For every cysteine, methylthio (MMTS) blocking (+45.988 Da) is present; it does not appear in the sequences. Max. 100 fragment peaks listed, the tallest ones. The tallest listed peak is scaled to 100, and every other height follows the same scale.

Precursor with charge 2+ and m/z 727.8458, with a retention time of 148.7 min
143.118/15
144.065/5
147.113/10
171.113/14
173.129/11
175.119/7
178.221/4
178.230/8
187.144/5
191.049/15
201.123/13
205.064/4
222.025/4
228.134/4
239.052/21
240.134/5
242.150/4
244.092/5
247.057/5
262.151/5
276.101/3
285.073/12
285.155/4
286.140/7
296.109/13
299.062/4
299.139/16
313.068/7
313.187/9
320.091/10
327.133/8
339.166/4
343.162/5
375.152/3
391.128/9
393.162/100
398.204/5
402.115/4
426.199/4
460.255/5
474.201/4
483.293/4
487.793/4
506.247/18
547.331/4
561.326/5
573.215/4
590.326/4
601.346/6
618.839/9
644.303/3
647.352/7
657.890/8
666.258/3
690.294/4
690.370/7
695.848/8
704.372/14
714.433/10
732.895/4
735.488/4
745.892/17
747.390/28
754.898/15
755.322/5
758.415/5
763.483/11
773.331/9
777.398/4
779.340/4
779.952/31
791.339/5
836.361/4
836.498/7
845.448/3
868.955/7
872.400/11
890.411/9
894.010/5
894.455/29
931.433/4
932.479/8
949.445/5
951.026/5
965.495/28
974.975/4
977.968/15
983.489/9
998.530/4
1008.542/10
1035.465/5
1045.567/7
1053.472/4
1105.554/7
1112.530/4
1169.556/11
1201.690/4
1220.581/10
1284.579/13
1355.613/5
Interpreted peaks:
y1 +K 147.113
y2 +C 296.109
y3 +P 393.162
y4 +L 506.247
y6 +AL 690.370
y7 +G 747.390
y8 +F 894.455
y9 +A 965.495
y10 +M[Oxidation] 1112.530
y11 +G 1169.556
y12 +D 1284.579
y13 +A 1355.613
b2 +VA 171.113
b3 +D 286.140
b4 +G 343.162
b9 836.361
b10 +L 949.445
y3-H2O 375.152
y11-CH4SO 1105.554
y12-CH4SO 1220.581
b5-CH4SO 426.199
b7-CH4SO 644.303
b7-H2O 690.294
b10-H2O 931.433
b11-CH4SO 998.530
a2 143.118
prec-CH4SO 2+ 695.848
internal GAL 242.150
internal ADG 244.092
internal GM[Oxidation]A 276.101
internal DGM[Oxidation] 320.091
internal ADGM[Oxidation] 391.128
Top hit: VADGM[Oxidation]AFGALLPCK (prob. 99%)
Monoisotopic mass: 1453.6768 Da; Precursor error: +0.2 ppm; Share of listed intensity explained: 44%; Backbone bonds with an ion: 13 of 13; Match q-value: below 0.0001; Observed mass: 1453.677 Da; Order not shown by the fragments: none

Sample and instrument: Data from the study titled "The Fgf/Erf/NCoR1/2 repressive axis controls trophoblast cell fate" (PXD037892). The sample material stems from Mus musculus. Sample conditions: strain: TSGFP trophoblast stem cell line; material: trophoblast stem cells; genotype: Tbl1x-3xFlag overexpression; treatment: PD0325901; dose: 3 µM; extract: anti-FLAG co-immunoprecipitation of nuclear extract, on-bead digest; method: Orbitrap Fusion Lumos. Digest: trypsin. Precursor fragmentation: HCD.